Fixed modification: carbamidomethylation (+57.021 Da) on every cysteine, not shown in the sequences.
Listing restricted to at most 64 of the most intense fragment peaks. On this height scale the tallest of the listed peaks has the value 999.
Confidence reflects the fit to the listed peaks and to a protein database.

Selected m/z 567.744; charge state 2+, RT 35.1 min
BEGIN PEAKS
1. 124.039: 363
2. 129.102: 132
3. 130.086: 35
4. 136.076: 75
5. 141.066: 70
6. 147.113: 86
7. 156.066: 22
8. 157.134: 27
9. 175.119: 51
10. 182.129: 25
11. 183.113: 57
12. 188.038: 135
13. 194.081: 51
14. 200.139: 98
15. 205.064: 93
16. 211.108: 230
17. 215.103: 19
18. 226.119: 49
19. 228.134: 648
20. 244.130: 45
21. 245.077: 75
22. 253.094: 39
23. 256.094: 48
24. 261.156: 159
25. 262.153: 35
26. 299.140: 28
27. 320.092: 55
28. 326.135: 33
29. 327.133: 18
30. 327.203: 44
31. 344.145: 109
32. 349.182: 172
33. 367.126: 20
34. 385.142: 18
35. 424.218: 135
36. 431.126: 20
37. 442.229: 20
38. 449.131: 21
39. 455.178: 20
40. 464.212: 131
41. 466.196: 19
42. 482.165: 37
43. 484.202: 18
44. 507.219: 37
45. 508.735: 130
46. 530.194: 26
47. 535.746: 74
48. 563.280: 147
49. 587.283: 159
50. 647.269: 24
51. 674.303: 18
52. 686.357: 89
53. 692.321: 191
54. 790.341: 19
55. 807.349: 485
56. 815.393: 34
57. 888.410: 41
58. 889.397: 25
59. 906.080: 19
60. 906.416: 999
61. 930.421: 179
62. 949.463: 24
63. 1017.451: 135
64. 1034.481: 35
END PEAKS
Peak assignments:
147.113 y1 +K
261.156 y2 +N
424.218 y3 +Y
587.283 y4 +Y
686.357 y5 +V
815.393 y6 +E
930.421 y7 +D
205.064 b2 +GM[Oxidation]
320.092 b3 +D
449.131 b4 +E
129.102 y1-H2O
130.086 y1-NH3
244.130 y2-NH3
141.066 b2-CH4SO
256.094 b3-CH4SO
431.126 b4-H2O
484.202 b5-CH4SO
530.194 b5-H2O
647.269 b6-CH4SO
535.746 prec-CH4SO++
136.076 imm(Y)
Top hit: GM[Oxidation]DEVYYNK
Estimated confidence: very strong
PTMs: oxidation on M2
Calculated mass: 1133.4699 Da
Explained intensity: 24%
Bonds covered: 7 of 8
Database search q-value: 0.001
Protein: Sidoreflexin (RvY_00690, A0A1D1UJW1)
Residues: 329-337
Organism: Ramazzottius varieornatus
Observed mass: 1133.473 Da
Probably co-isolated: VQVDEVDSSR (2+, m/z 567.28): y1 175.119, b2 228.134, y2 262.153, b3 327.203, y3 349.182, b4 442.229, y4 464.212, y5 563.280, y6 692.321, y7 807.349, y8 906.416, y9 1034.481

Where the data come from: The study covers Ramazzottius varieornatus and Hypsibius exemplaris. Experimental condition: material: storage cells; treatment: starved 48 h. Digestion of the proteins employed trypsin. Fragmentation: HCD; instrument: Orbitrap Exploris 480.